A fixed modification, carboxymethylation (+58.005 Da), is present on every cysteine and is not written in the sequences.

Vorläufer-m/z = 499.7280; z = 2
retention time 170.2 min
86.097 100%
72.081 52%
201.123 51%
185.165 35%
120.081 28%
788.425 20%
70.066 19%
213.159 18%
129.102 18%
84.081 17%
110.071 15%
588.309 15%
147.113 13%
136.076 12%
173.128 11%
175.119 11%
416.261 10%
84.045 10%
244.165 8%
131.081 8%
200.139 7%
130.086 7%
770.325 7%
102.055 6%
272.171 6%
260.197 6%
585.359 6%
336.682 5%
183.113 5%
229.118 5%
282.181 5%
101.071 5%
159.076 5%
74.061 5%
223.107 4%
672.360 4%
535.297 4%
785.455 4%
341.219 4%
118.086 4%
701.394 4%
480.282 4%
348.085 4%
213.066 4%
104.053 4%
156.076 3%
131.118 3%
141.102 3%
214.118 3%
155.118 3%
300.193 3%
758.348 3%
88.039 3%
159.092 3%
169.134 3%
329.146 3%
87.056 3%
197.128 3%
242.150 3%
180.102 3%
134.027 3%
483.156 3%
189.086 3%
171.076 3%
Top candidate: DICEGYLK
Certainty: 0.95
Runners-up: -
Elemental formula: C43H67N9O16S; Share of listed intensity explained: 39%; Cleavages seen: 4 of 7; Measured neutral mass: 997.441 Da; Stretches of unproven order: D1-I2, C3-E4, G5-Y6
Ion assignments:
y1: 147.113
y2: 260.197
y4: 480.282
b2: 229.118
y1-H2O: 129.102
y1-NH3: 130.086
a1: 88.039
a2: 201.123
int CEG: 348.085
immonium E-H2O: 84.045
immonium K-NH3: 84.081
immonium L/I: 86.097
immonium E: 102.055
immonium Y: 136.076

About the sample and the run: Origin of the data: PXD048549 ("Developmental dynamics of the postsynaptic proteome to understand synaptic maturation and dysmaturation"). Species listed for the study: Callithrix jacchus and Mus musculus. Conditions of this sample: health: normal; time: adult; extract: postsynaptic density fraction. The proteins underwent trypsin digestion. MS/MS on Q Exactive HF-X, fragmentation by HCD.